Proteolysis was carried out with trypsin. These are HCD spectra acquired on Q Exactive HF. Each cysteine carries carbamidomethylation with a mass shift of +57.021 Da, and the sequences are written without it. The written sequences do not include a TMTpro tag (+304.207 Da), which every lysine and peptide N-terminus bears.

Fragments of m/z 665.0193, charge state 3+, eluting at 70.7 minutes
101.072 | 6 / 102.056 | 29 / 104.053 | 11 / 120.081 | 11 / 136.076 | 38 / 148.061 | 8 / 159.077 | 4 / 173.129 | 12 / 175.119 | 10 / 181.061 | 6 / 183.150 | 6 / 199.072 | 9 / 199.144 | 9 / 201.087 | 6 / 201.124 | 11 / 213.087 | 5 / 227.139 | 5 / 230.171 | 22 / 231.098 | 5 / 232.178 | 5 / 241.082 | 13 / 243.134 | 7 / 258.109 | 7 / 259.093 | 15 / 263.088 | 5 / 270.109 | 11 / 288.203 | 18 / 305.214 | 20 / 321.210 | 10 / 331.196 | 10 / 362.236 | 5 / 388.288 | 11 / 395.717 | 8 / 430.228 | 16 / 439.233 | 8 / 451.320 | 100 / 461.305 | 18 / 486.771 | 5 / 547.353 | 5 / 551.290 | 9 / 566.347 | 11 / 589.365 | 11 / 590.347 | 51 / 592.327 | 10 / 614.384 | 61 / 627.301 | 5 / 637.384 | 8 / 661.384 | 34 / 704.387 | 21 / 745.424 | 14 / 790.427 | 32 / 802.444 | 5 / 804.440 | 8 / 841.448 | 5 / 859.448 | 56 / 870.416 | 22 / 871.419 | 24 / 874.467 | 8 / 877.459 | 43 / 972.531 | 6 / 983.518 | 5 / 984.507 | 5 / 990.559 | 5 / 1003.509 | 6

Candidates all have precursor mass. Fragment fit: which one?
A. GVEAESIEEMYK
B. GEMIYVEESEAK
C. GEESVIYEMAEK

Candidate A. Ion types: b and y; matched: 11 for A, 2 for B and 2 for C.

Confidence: very strong
Explained peaks: 451.320: y1, 614.384: y2, 859.448: b6-H2O, 590.347: b3, 877.459: b6, 136.076: Imm-Y, 661.384: b4, 790.427: b5, 102.056: Imm-E, 305.214: intact tag, 461.305: b2, 259.093: internal EE, 745.424: y3, 241.082: internal EE-H2O, 173.129: internal SI-CO, 104.053: Imm-M, 201.124: internal SI, 874.467: y4, 243.134: internal IE, 201.087: internal EA, 972.531: b7-H2O, 1003.509: y5, 362.236: b1, 231.098: internal EE-CO